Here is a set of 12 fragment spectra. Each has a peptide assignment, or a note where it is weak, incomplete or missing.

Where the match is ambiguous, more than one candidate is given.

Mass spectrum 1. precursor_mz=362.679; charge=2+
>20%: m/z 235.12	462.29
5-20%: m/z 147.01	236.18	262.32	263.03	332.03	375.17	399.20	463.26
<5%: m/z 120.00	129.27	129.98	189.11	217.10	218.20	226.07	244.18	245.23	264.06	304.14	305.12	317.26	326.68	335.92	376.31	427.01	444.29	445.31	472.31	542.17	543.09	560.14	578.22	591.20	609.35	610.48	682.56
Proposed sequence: unknown
Measured neutral mass: 723.343 Da

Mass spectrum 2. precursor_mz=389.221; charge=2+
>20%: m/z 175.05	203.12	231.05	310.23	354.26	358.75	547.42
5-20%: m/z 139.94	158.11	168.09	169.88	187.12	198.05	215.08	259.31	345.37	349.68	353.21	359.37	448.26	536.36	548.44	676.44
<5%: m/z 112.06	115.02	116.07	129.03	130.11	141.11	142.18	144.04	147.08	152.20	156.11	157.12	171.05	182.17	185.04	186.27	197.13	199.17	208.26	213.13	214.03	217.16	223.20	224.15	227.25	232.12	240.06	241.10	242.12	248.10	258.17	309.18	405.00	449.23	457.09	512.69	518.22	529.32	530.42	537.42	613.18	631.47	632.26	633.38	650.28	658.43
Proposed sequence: unknown
Measured neutral mass: 776.427 Da

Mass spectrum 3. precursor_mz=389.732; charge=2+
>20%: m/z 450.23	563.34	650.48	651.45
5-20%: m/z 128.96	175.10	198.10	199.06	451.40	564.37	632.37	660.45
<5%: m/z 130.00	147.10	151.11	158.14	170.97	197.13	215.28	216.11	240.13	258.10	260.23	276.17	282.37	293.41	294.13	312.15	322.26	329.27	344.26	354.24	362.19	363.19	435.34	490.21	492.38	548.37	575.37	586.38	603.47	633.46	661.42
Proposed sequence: KSIAGFR
Confidence in the match: strong, 85%
Alternative assignments: n/a
Molecular formula: C35H59N11O9; Backbone bonds with an ion: 4 of 6; Measured neutral mass: 777.449 Da
Interpreted peaks: 175.10 -> y1, 450.23 -> y4, 563.34 -> y5, 282.37 -> y5^2+, 650.48 -> y6, 632.37 -> y6-H2O, 198.10 -> b2-H2O, 451.40 -> y4 13C, 564.37 -> y5 13C, 651.45 -> y6 13C

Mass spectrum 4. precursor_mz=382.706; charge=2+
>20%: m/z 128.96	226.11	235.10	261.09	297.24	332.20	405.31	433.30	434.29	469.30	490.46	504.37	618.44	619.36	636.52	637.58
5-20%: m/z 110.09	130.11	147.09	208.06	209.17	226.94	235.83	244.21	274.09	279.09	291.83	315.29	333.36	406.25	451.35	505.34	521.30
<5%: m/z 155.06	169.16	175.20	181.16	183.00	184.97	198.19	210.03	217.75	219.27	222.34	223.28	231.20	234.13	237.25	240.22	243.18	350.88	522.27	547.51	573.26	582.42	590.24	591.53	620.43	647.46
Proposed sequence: [Gln->pyro-Glu]-QALHANK
Confidence in the match: strong, 85%
Alternative assignments: n/a
Molecular formula: C33H53N11O10; Backbone bonds with an ion: 5 of 6; Measured neutral mass: 763.397 Da
Interpreted peaks: 147.09 -> y1, 261.09 -> y2, 332.20 -> y3, 469.30 -> y4, 235.10 -> y4^2+, 582.42 -> y5, 291.83 -> y5^2+, 183.00 -> b2, 433.30 -> b4, 504.37 -> b5, 618.44 -> b6, 243.18 -> y2-H2O, 244.21 -> y2-NH3, 315.29 -> y3-NH3, 279.09 -> b3-NH3, 155.06 -> a2, 110.09 -> immonium H, 434.29 -> b4 13C, 505.34 -> b5 13C

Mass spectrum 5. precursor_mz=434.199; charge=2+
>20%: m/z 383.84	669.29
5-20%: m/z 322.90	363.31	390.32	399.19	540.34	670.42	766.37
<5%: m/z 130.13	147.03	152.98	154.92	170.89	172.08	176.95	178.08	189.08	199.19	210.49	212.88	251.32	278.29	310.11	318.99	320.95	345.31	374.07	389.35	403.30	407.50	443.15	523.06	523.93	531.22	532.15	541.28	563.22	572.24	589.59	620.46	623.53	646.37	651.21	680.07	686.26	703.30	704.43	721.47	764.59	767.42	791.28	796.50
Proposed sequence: TPEDFMK
Confidence in the match: strong, 95%
Alternative assignments: n/a
Molecular formula: C38H58N8O13S; Backbone bonds with an ion: 5 of 6; Measured neutral mass: 866.383 Da
Interpreted peaks: 147.03 -> y1, 278.29 -> y2, 540.34 -> y4, 669.29 -> y5, 766.37 -> y6, 383.84 -> y6^2+, 199.19 -> b2, 721.47 -> b6, 310.11 -> b3-H2O, 572.24 -> b5-H2O, 703.30 -> b6-H2O, 541.28 -> y4 13C, 670.42 -> y5 13C, 704.43 -> b6-H2O 13C, 767.42 -> y6 13C

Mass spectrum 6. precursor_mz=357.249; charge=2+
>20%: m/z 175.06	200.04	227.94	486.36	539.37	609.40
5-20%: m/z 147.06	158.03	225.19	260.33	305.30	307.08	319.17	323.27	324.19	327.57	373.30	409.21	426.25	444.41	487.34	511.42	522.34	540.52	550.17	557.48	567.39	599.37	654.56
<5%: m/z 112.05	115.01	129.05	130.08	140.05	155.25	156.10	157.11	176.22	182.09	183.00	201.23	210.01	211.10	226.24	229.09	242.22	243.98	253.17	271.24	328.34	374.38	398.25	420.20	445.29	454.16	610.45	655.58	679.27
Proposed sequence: no peptide assigned
Measured neutral mass: 712.483 Da

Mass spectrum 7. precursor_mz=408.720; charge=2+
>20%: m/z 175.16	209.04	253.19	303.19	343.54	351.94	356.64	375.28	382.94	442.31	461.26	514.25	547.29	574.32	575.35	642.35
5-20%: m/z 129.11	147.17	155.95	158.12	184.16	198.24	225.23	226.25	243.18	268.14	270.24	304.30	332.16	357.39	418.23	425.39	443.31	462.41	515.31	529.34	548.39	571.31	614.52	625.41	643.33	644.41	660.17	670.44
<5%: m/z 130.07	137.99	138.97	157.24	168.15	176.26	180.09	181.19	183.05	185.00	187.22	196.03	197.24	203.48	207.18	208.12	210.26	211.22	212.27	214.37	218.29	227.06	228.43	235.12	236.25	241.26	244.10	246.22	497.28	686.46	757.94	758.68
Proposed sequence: LREDGAR
Confidence in the match: strong, 95%
Alternative assignments: n/a
Molecular formula: C32H57N13O12; Backbone bonds with an ion: 5 of 6; Measured neutral mass: 815.425 Da
Interpreted peaks: 175.16 -> y1, 246.22 -> y2, 303.19 -> y3, 418.23 -> y4, 547.29 -> y5, 270.24 -> b2, 514.25 -> b4, 571.31 -> b5, 642.35 -> b6, 158.12 -> y1-NH3, 253.19 -> b2-NH3, 497.28 -> b4-NH3, 625.41 -> b6-NH3, 515.31 -> b4 13C, 548.39 -> y5 13C, 643.33 -> b6 13C

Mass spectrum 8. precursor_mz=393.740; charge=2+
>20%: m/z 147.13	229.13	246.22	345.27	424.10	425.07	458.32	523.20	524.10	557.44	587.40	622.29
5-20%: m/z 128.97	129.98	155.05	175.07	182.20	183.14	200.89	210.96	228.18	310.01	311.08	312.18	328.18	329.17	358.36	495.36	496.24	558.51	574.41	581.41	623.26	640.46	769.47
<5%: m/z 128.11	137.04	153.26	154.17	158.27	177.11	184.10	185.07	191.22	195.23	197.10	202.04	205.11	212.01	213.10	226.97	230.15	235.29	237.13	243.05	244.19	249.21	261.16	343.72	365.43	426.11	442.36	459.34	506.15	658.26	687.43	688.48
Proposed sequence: QAELVVK
Confidence in the match: strong, 95%
Alternative assignments: n/a
Molecular formula: C35H63N9O11; Backbone bonds with an ion: 5 of 6; Measured neutral mass: 785.465 Da
Interpreted peaks: 147.13 -> y1, 246.22 -> y2, 345.27 -> y3, 458.32 -> y4, 587.40 -> y5, 329.17 -> b3, 228.18 -> y2-H2O, 229.13 -> y2-NH3, 328.18 -> y3-NH3, 182.20 -> b2-H2O, 183.14 -> b2-NH3, 311.08 -> b3-H2O, 312.18 -> b3-NH3, 622.29 -> b6-H2O, 459.34 -> y4 13C, 623.26 -> b6-H2O 13C

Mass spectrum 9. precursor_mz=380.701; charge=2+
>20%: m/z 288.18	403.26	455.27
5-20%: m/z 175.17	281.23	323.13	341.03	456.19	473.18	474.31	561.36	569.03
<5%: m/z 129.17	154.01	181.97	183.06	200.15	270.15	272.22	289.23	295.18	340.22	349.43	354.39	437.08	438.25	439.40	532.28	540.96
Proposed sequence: QASADIR
Confidence in the match: strong, 95%
Alternative assignments: n/a
Molecular formula: C30H53N11O12; Backbone bonds with an ion: 5 of 6; Measured neutral mass: 759.387 Da
Interpreted peaks: 175.17 -> y1, 288.18 -> y2, 403.26 -> y3, 474.31 -> y4, 561.36 -> y5, 281.23 -> y5^2+, 473.18 -> b5, 270.15 -> b3-NH3, 340.22 -> b4-H2O, 455.27 -> b5-H2O

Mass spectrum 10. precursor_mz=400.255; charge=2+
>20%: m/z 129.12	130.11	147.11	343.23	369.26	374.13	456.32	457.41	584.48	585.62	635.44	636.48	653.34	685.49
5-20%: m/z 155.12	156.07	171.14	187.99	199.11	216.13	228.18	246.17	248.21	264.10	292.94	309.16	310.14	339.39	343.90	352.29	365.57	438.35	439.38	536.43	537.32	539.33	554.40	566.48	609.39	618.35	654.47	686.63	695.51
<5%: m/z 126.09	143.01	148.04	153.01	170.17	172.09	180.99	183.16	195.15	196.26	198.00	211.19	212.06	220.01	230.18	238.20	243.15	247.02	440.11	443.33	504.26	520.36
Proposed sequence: NTKPIVK
Confidence in the match: moderate, 65%
Alternative assignments: n/a
Measured neutral mass: 798.495 Da
Interpreted peaks: 147.11 -> y1, 246.17 -> y2, 456.32 -> y4, 584.48 -> y5, 292.94 -> y5^2+, 685.49 -> y6, 343.23 -> y6^2+, 216.13 -> b2, 554.40 -> b5, 653.34 -> b6, 129.12 -> y1-H2O, 228.18 -> y2-H2O, 438.35 -> y4-H2O, 199.11 -> b2-NH3, 536.43 -> b5-H2O, 635.44 -> b6-H2O, 457.41 -> y4 13C, 585.62 -> y5 13C, 654.47 -> b6 13C, 686.63 -> y6 13C

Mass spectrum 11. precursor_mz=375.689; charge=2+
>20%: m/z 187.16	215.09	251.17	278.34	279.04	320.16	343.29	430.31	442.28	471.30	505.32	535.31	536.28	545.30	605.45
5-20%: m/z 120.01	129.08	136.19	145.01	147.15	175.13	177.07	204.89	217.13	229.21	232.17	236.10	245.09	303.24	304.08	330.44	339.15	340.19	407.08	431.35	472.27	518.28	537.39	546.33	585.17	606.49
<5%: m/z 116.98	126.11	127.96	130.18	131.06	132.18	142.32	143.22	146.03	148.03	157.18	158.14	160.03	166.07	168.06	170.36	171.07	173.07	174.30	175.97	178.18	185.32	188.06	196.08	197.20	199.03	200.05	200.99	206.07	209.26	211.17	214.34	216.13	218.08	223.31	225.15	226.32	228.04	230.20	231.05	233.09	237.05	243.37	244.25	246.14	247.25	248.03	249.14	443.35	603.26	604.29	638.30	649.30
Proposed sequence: none found
Measured neutral mass: 749.363 Da

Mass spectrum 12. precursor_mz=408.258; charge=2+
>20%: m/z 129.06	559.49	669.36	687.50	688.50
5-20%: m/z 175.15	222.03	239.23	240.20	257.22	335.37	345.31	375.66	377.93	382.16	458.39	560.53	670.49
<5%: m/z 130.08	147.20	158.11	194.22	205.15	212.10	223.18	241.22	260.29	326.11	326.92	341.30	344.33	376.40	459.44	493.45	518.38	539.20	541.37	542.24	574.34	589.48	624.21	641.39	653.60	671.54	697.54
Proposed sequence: KQTLGIR
Confidence in the match: strong, 90%
Alternative assignments: n/a
Molecular formula: C35H66N12O10; Backbone bonds with an ion: 5 of 6; Measured neutral mass: 814.501 Da
Interpreted peaks: 175.15 -> y1, 345.31 -> y3, 458.39 -> y4, 559.49 -> y5, 687.50 -> y6, 344.33 -> y6^2+, 257.22 -> b2, 641.39 -> b6, 158.11 -> y1-NH3, 541.37 -> y5-H2O, 335.37 -> y6-H2O^2+, 239.23 -> b2-H2O, 240.20 -> b2-NH3, 341.30 -> b3-NH3, 459.44 -> y4 13C, 560.53 -> y5 13C, 688.50 -> y6 13C

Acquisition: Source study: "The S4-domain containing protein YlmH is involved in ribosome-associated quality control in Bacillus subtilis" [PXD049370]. The sample originates from Bacillus subtilis subsp. subtilis str. 168. Experimental condition: strain: 168; material: cells; medium: LB; extract: anti-FLAG affinity pull-down, in-gel tryptic digest. For digestion, trypsin was used. Instrument | Q Exactive Plus. Fragments were measured at unit resolution, so match them within 0.5 m/z.